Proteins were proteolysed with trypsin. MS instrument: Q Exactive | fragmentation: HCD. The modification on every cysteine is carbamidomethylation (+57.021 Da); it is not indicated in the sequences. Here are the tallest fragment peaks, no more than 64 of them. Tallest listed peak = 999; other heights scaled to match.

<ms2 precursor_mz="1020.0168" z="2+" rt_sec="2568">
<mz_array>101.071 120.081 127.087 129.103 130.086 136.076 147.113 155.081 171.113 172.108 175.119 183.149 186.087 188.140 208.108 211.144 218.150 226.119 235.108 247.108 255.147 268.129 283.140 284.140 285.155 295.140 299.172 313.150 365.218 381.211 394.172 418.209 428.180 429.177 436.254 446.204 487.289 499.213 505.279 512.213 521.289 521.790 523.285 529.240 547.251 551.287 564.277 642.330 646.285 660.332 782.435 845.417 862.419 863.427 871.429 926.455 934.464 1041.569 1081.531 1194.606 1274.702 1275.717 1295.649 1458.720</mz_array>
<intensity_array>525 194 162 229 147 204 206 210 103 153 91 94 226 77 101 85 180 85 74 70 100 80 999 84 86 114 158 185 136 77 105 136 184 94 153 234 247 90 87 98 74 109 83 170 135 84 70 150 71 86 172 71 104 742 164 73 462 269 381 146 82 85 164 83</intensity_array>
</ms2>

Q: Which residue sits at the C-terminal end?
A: Lysine, K.

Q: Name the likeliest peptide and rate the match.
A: LGQPGQYTLFAPTNDAFAK (confident)

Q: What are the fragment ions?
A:
imm(Q)	101.071
imm(F)	120.081
y1-18	129.103
y1-17	130.086
imm(Y)	136.076
y1	147.113
b2	171.113
y2	218.150
int GQP	283.140
int PTN-18	295.140
b3	299.172
int PTN	313.150
y3	365.218
int PTND	428.180
y4	436.254
int PGQY	446.204
int PTNDA	499.213
int PGQYT	547.251
y5	551.287
b6-17	564.277
int PTNDAF	646.285
int PGQYTL	660.332
b8	845.417
y16-17^2	862.419
y8	863.427
y17-17^2	926.455
y9	934.464
y10	1081.531
y11	1194.606
y13	1458.720